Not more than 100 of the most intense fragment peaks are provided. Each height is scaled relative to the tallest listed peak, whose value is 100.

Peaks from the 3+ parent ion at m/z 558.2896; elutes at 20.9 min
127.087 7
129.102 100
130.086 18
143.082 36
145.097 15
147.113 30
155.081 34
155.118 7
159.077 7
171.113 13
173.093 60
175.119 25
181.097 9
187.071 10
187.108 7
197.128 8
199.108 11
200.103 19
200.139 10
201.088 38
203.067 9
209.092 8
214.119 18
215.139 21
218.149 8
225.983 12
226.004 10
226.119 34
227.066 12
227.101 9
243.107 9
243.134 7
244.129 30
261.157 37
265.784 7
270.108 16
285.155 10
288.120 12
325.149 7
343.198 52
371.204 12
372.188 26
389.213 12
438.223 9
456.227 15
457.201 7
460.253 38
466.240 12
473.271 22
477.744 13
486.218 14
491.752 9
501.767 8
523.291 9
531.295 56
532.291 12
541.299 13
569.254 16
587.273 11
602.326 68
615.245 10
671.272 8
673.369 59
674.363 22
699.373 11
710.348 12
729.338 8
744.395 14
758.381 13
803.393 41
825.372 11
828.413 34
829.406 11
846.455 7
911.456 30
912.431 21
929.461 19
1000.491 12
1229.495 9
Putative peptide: KDVPTTGETAAAAAQNK
P(correct): 0.99
PTMs: none; Molecular formula: C69H117N21O27; Precursor error: +2.5 ppm; Share of listed intensity explained: 70%; Measured neutral mass: 1671.847 Da
Assigned peaks: 147.113: y1 | 261.157: y2 | 389.213: y3 | 460.253: y4 | 531.295: y5 | 602.326: y6 | 673.369: y7 | 744.395: y8 | 244.129: b2 | 343.198: b3 | 541.299: b5 | 699.373: b7 | 828.413: b8 | 929.461: b9 | 1000.491: b10 | 129.102: y1-H2O | 130.086: y1-NH3 | 371.204: y3-H2O | 372.188: y3-NH3 | 226.119: b2-H2O | 227.101: b2-NH3 | 523.291: b5-H2O | 911.456: b9-H2O | 912.431: b9-NH3 | 456.227: b9-H2O²⁺ | 491.752: b10-H2O²⁺ | 143.082: internal AA | 145.097: internal TA-CO | 155.081: internal TA-H2O | 159.077: internal TG | 171.113: internal PT-CO | 173.093: internal TA | 181.097: internal PT-H2O | 187.071: internal GE | 197.128: internal VP | 199.108: internal PT | 200.103: internal AQ | 214.119: internal AAA | 243.107: internal QN | 270.108: internal TGE-H2O | 285.155: internal AAAA | 288.120: internal TGE | 486.218: internal PTTGE

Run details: The specimen is from Streptomyces peucetius subsp. caesius. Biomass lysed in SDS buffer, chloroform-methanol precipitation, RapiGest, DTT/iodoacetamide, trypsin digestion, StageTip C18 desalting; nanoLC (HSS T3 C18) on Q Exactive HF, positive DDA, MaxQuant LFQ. Cleavage enzyme: trypsin. The instrument in this experiment was Q Exactive HF; ions were fragmented by HCD.